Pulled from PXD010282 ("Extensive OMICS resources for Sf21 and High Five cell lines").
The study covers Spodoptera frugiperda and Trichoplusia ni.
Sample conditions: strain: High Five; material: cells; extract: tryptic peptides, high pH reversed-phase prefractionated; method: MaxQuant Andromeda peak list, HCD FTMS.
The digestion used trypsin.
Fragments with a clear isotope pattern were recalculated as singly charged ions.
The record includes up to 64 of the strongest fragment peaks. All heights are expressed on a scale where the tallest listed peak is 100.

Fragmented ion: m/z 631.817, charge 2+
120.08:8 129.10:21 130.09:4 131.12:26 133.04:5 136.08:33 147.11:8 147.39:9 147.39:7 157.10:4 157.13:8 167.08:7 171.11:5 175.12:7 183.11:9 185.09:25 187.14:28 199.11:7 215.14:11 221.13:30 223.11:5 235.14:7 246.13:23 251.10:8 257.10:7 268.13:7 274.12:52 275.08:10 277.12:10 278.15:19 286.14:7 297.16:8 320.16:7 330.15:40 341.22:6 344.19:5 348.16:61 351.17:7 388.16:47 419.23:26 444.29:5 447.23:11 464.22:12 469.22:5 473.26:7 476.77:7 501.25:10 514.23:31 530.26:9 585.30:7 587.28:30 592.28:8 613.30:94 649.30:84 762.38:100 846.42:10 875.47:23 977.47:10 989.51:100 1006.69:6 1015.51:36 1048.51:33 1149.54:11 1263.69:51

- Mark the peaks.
  y1 (147.11), y2 (278.15), y4 (464.22), y5 (592.28), y6 (649.30), y7 (762.38), y8 (875.47), y9 (989.51), y10 (1149.54), b2 (274.12), b3 (388.16), b4 (501.25), y1-H2O (129.10), y1-NH3 (130.09), a2 (246.13), a4 (473.26), int(NIL) (341.22), imm. C(cam) (133.04)

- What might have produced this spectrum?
    LC[Carbamidomethyl]NILGQGEMK (prob. 99%)